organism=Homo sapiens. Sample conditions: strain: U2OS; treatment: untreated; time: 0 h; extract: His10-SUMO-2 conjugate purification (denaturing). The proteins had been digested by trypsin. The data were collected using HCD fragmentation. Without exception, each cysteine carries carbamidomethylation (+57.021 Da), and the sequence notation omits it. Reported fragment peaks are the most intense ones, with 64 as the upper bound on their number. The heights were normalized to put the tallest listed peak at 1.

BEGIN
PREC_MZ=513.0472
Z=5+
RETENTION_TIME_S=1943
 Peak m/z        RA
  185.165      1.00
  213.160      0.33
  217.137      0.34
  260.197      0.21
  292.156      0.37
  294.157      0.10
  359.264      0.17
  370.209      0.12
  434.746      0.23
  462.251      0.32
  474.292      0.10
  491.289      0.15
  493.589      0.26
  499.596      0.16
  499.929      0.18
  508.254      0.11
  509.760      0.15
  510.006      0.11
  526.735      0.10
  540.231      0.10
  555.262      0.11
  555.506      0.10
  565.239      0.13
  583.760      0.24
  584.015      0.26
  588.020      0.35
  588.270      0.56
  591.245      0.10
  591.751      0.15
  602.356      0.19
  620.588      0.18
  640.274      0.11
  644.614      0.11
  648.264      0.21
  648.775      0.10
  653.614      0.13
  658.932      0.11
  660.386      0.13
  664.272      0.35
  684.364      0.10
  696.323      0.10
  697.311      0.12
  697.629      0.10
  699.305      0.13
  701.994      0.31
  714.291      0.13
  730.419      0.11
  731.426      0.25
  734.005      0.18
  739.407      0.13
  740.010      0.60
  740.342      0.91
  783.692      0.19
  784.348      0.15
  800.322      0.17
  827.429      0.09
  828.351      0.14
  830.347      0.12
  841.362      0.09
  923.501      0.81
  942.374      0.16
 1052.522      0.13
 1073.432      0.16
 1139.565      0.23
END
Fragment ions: a2 at 185.17, b2 at 213.16, y2 at 260.20, y3 at 359.26, y6 2+ at 370.21, y8 2+ at 462.25, y4 at 474.29, internal PSHQD at 565.24, y5 at 602.36, y18 3+ at 701.99, y6 at 739.41, y19 3+ at 740.01, y19 3+ M+1 at 740.34, y20 3+ at 783.69, y8 at 923.50, y9 at 1052.52, y10 at 1139.57
Peptide candidates:
1) VLMNSERPDENHSEPSHQDVIK, 99%
Modifications: none | Calculated monoisotopic mass: 2560.1976 Da | Mass error: +0.8 ppm | Share of listed intensity explained: 42% | Cleavages seen: 11 of 21 | Neutral mass: 2560.200 Da